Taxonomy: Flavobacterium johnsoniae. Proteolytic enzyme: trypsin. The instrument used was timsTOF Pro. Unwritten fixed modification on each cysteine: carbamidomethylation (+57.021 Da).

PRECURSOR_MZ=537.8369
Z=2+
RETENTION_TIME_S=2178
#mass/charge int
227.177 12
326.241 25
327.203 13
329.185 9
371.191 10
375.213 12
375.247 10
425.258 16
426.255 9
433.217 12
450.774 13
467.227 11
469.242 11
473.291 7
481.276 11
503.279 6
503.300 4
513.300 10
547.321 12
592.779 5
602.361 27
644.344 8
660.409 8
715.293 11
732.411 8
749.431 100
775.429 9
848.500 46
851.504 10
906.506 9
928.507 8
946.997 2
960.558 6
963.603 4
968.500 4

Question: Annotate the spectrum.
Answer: 503.300: y_4; 602.361: y_5 +V; 749.431: y_6 +F; 375.213: y_6^2+; 848.500: y_7 +V; 227.177: b_2 +IL; 326.241: b_3 +V; 732.411: y_6-NH3

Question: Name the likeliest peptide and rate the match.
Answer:
* ILVFVNNKK: 99%